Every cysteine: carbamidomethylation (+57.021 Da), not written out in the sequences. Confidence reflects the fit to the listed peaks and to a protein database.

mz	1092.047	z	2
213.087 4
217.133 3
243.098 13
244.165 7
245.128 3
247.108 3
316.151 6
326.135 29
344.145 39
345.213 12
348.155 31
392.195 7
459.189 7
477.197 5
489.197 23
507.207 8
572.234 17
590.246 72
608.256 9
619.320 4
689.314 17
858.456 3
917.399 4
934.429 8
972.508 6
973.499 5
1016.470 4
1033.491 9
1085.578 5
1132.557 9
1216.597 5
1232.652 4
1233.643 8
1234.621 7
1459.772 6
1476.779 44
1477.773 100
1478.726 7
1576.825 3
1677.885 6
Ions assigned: {"PF-CO internal": 217.133, "b2": 243.098, "y2": 244.165, "PF internal": 245.128, "a3": 316.151, "b3-H2O": 326.135, "b3": 344.145, "y3": 345.213, "PFF internal": 392.195, "b4-H2O": 489.197, "b4": 507.207, "b5-H2O": 590.246, "b5": 608.256, "PFFIN internal": 619.320, "b6-H2O": 689.314, "y8": 858.456, "y9": 972.508, "y10": 1085.578, "y11": 1232.652, "y13": 1476.779}
Proposed peptide: (ac)-AETYTVPFFINGEEVVTPK
Estimated probability: 0.99
Modifications: acetylation on the N-terminus
Chemical formula: C102H151N21O32
Share of listed intensity explained: 56%
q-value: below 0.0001
Protein's organism: Sordaria macrospora
Measured neutral mass: 2182.079 Da

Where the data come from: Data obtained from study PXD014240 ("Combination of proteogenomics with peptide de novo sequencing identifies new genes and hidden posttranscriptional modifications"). This one is from Sordaria macrospora. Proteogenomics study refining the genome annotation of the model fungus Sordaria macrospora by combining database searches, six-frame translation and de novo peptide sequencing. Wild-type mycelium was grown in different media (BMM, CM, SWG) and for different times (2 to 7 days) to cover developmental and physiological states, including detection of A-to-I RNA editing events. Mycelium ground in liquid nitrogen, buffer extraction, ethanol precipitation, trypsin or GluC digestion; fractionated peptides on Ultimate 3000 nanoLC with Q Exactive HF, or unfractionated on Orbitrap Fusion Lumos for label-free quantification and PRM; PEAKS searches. The sample: strain: R19027 (wild type); genotype: wild type; genome: PRJNA391581; material: mycelium; time: 7 days; medium: BMM liquid medium; method: trypsin digestion, pH 8. Digestion protease: trypsin.